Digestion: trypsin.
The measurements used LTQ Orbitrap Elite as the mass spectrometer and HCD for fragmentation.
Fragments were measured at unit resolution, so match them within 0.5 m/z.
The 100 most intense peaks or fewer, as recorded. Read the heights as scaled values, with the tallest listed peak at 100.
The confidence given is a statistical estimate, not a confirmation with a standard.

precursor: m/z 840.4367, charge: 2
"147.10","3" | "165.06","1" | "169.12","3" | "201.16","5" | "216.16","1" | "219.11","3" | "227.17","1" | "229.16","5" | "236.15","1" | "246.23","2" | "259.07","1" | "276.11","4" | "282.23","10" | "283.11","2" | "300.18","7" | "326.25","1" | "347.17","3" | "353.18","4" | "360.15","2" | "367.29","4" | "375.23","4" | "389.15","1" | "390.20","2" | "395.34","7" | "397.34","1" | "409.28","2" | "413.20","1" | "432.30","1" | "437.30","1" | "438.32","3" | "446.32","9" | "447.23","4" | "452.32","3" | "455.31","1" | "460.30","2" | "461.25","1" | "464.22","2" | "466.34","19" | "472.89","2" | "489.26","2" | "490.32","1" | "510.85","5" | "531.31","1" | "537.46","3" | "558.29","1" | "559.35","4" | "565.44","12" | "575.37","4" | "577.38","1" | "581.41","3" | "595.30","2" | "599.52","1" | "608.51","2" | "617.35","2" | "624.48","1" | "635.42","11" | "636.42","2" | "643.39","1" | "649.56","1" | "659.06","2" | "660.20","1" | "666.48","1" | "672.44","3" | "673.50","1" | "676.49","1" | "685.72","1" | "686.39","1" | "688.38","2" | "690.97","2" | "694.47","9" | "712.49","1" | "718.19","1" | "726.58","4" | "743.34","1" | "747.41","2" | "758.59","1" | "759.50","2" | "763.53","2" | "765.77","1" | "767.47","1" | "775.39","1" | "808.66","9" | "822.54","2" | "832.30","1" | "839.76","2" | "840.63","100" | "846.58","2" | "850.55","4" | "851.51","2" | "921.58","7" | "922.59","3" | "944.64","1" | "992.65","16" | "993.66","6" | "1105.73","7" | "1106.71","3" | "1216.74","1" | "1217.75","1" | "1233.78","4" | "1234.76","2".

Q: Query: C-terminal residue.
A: K (lysine).

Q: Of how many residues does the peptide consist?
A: Its length is 15 residues.

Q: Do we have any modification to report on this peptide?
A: Yes: oxidation on M4.

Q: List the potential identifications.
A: DIAM[Oxidation]QIAASKPEYVK
Assignment confidence: 0.99

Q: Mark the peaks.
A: y1 (147.10) | a2 (201.16) | b2 (229.16) | y2 (246.23) | b3-18 (282.23) | b3 (300.18) | y3 (409.28) | b4 (447.23) | b5-17 (558.29) | b5 (575.37) | y5 (635.42) | y5 iso1 (636.42) | b6 (688.38) | y12^2+ (690.97) | y13^2+ (726.58) | b7 (759.50) | y6 (763.53) | y7 (850.55) | y7 iso1 (851.51) | y8 (921.58) | y8 iso1 (922.59) | y9 (992.65) | y9 iso1 (993.66) | y10 (1105.73) | y10 iso1 (1106.71) | y11-17 (1216.74) | y11-17 iso1 (1217.75) | y11 (1233.78) | y11 iso1 (1234.76)

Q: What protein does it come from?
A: Elongation factor Ts (tsf, B8I6D3, Ruminiclostridium cellulolyticum), residues 95 to 109.